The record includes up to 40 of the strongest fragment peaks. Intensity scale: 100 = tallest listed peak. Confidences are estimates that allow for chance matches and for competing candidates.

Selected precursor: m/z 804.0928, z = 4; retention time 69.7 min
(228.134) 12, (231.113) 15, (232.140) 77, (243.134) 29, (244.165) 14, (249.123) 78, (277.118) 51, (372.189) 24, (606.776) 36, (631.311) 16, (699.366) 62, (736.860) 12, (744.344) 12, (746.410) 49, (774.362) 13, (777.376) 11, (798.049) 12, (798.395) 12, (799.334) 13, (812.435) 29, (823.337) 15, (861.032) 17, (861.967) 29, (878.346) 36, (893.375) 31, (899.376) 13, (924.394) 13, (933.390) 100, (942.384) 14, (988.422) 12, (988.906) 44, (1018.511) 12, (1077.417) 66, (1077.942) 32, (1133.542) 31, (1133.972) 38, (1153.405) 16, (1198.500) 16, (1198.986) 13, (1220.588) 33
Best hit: EFLENNAELC[Carbamidomethyl]QPDHIHIC[Carbamidomethyl]DGSEEEN[Deamidated]GR - 0.90
Chemical formula: C131H197N39O52S2; Error: +0.3 ppm; Cleavages seen: 8 of 26; Protein: Phosphoenolpyruvate carboxykinase, cytosolic [GTP] (PCK1, P35558); Location: 29-55; Organism: Homo sapiens; Order taken from the database: E1-F2, L3-N5, N6-A7, L9-Q11, P12-I17, C18-D19, G20-N25, G26-R27
Explained peaks:
mz,ion
232.14,y2
243.13,int LE
249.12,a2
277.12,b2
372.19,b3-H2O
799.33,y20+++
861.03,y22+++
878.35,y8
924.39,y16-H2O++
933.39,y16++
988.42,y17-H2O++
988.91,y17-NH3++
1133.97,y19++
1153.41,y10
1198.50,y20++

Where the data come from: Origin (species): Homo sapiens. Conditions of this sample: material: colon mucosal biopsy (sigmoid colon); clinical group: healthy; treatment: RNAlater; time: 0 min before stabilization; method: label-free nanoLC-MS/MS, Q Exactive Plus, positive HCD. Proteolytic enzyme: trypsin. Acquired with HCD fragmentation.